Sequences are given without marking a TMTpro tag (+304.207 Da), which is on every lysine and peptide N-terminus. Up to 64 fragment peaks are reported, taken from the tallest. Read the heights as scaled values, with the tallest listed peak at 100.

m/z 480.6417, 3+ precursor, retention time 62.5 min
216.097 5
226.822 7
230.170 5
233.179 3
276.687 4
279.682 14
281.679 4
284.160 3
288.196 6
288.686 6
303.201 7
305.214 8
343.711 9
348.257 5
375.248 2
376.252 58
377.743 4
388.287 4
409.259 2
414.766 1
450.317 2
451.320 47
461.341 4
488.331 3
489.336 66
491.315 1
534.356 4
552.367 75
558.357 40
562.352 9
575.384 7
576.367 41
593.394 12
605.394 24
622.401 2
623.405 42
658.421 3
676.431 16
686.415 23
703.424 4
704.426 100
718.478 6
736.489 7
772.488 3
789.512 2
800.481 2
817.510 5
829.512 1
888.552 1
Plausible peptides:
* ALSQLATK (prob. 99%)
Chemical formula: C52[13C]14H116N12[15N]4O18; Calculated mass: 1438.9005 Da; Explained intensity: 84%; Organism: Bdellovibrio bacteriovorus; Measured neutral mass: 1438.903 Da
Identified fragments: {"216.097": "internal-SQ", "276.687": "y2^2", "303.201": "y3-H2O^2", "305.214": "cleaved tag", "348.257": "a1", "376.252": "b1", "451.320": "y1", "461.341": "a2", "489.336": "b2", "534.356": "y2-H2O", "552.367": "y2", "558.357": "b3-H2O", "576.367": "b3", "605.394": "y3-H2O", "623.405": "y3", "676.431": "a4", "686.415": "b4-H2O", "704.426": "b4", "718.478": "y4-H2O", "736.489": "y4", "789.512": "a5", "800.481": "b5-NH3", "817.510": "b5", "888.552": "b6"}

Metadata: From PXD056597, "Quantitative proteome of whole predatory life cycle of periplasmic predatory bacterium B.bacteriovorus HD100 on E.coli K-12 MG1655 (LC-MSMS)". Taxonomy: Bdellovibrio bacteriovorus HD100. Recorded for this sample: strain: HD100 and K-12 MG1655; material: cell pellet; genotype: wild type; medium: Ca/HEPES buffer. enzyme=trypsin. Instrument for these spectra: Orbitrap Fusion Lumos.